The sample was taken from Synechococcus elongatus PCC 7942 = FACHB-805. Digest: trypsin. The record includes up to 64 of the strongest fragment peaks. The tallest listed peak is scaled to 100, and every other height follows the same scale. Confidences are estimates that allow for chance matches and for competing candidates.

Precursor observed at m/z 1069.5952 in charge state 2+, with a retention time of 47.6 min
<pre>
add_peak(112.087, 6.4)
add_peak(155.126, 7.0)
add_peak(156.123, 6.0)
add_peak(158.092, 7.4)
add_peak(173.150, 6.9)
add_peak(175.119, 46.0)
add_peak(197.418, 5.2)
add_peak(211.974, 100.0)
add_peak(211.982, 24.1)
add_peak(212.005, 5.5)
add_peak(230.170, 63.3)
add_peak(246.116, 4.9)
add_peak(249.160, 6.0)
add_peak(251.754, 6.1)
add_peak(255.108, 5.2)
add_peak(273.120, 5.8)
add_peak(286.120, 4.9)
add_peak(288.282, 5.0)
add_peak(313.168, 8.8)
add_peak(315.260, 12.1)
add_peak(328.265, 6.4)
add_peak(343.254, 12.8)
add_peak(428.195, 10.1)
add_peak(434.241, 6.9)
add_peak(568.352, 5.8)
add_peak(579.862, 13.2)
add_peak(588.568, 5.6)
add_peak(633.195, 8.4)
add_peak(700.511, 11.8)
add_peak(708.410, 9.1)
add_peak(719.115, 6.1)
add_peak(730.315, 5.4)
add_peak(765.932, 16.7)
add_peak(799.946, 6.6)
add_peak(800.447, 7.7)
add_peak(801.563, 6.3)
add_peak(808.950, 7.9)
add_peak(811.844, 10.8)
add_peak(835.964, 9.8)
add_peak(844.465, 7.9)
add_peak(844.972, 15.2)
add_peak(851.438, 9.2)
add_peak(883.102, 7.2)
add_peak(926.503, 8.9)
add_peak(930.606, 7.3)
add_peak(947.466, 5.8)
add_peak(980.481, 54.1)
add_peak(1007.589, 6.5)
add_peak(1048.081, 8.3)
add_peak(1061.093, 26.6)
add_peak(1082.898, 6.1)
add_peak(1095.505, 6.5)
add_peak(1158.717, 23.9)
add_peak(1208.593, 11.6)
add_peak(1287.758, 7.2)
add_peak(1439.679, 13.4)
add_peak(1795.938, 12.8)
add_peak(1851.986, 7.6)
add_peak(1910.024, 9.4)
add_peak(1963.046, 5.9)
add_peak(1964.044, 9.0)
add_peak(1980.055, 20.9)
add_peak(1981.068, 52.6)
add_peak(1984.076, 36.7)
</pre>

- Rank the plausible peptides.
  [+229.1629]-LK[+229.1629]TELDEQNSAYLR (99%)

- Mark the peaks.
  whole tag 230.170, y8 980.481, y1 175.119, precursor-NH3^2+ 1061.093, b6 1158.717, b11^2+ isotope 844.972, b1 343.254, y13 1795.938, a1 315.260, b2 700.511, y10 1208.593, b11-NH3^2+ 835.964, y7 851.438, b8^2+ 708.410, b10^2+ 808.950, b11^2+ 844.465, b10-H2O^2+ isotope 800.447, y1-NH3 158.092, b4 930.606, b7 1287.758, y3-NH3 434.241, b10-H2O^2+ 799.946, y9 1095.505, imm(R-NH3) 112.087, b3 801.563, int(NSA) 273.120, int(NSA-H2O) 255.108

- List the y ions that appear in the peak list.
  y1, y7, y8, y9, y10 and y13.

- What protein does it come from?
  Protein GrpE (grpE, Q59984), residues 53 to 66; the same sequence is also encoded elsewhere (other genes: 1).

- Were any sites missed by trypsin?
  1 found, after K2.

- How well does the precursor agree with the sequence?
  The theoretical m/z is 1069.5965, which gives an error of -1.2 ppm.